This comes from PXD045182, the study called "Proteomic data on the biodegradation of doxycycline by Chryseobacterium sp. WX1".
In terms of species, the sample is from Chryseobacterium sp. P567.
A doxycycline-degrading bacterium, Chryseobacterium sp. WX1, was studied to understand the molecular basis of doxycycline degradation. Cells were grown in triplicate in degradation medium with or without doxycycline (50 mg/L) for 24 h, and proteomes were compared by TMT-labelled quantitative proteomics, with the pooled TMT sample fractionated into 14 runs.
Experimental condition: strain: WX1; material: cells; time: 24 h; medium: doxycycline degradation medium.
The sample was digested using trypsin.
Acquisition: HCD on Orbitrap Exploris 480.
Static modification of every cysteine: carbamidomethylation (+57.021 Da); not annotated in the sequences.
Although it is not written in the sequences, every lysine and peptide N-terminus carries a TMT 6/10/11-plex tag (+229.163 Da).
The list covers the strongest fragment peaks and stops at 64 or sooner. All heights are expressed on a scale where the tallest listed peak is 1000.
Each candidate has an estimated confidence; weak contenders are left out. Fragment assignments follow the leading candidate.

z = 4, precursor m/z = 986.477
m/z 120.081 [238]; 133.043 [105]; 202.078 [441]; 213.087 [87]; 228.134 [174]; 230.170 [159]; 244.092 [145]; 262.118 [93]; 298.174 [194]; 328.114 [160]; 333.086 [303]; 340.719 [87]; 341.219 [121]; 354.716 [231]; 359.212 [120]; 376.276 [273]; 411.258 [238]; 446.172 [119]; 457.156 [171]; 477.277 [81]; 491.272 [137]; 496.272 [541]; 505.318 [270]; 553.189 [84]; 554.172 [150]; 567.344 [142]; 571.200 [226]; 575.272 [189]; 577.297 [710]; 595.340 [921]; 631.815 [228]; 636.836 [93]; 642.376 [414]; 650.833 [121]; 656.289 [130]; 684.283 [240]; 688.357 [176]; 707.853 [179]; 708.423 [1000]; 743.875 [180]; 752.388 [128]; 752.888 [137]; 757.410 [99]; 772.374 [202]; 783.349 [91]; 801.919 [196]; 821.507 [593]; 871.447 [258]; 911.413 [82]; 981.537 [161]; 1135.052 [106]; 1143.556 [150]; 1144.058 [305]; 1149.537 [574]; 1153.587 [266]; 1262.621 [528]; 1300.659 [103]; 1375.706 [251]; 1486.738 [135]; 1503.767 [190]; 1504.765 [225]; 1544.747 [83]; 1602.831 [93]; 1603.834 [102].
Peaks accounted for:
120.081,Imm-F
133.043,Imm-C(cam)
213.087,int PD
228.134,int NL
230.170,intact tag
244.092,int NE
262.118,int FN
298.174,b3^2+
328.114,int PDD
333.086,int CGD
341.219,int LVQ
354.716,b4^2+
359.212,b1
376.276,y1
411.258,b5^2+
446.172,int LCGD
457.156,int PDDE
491.272,b6^2+
496.272,b2
505.318,y2
567.344,a3
571.200,int PDDEN
575.272,y7^2+
577.297,b8^2+
595.340,b3
631.815,y8^2+
642.376,y3
650.833,b9^2+
684.283,int PDDENL
688.357,y9^2+
707.853,b10^2+
708.423,b4
743.875,y10-NH3^2+
752.388,y10^2+
752.888,y10^2+ M+1
757.410,y4
772.374,b11^2+
801.919,y11^2+
821.507,b5
871.447,y5
981.537,b6
1135.052,y17-NH3^2+
1143.556,y17^2+
1144.058,y17^2+ M+1
1149.537,y7
1153.587,b8
1262.621,y8
1300.659,b9
1375.706,y9
1486.738,y10-NH3
1503.767,y10
1504.765,y10 M+1
1602.831,y11
1603.834,y11 M+1
Sequence: EHVILCGDFNENPDDENLVQILYDNDHEK (99%)
PTMs: only the fixed ones | Formula: C165[13C]8H262N42[15N]2O59S | Explained intensity: 91% | Cleavages seen: 21 of 28 | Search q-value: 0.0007 | Source protein: Endonuclease (EG352_11565, A0AAD1DX50) | Location: 191-219 | Order not fixed by the main ion series: G7-D8, P13-L18, Y23-D24